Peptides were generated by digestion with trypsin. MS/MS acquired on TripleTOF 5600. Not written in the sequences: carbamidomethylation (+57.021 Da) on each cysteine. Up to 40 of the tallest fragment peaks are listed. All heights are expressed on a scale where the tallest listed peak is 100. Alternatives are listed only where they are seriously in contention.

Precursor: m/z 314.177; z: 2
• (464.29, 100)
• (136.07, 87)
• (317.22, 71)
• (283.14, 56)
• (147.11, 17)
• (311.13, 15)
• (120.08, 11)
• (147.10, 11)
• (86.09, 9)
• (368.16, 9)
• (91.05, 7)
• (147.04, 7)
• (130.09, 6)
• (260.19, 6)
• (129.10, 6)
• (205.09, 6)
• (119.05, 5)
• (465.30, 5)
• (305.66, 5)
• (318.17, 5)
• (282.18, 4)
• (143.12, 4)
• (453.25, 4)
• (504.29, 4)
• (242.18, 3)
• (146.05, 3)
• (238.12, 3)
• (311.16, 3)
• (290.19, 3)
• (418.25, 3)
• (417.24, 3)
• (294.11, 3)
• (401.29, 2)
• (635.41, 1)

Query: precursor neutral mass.
M = (m/z − 1.00728) × 2 = 626.339 Da.

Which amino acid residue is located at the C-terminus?
K, lysine.

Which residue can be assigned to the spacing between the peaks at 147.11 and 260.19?
The step is 113.08; leucine or isoleucine (L/I) has residue mass 113.08 and matches it.

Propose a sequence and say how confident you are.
{"(pyro)-QGAAGLK": "probable, 90%"}

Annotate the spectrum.
- 147.11: y1 +K
- 260.19: y2 +L
- 317.22: y3 +G
- 311.13: b4
- 368.16: b5 +G
- 130.09: y1-NH3
- 294.11: b4-NH3
- 283.14: a4
- 305.66: precursor-NH3 2+
- 86.09: Imm-L/I

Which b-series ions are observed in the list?
b4 and b5.

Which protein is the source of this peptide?
Collagen alpha-3(IV) chain (COL4A3, Q01955), residues 504 to 510.

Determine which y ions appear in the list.
y1, y2 and y3.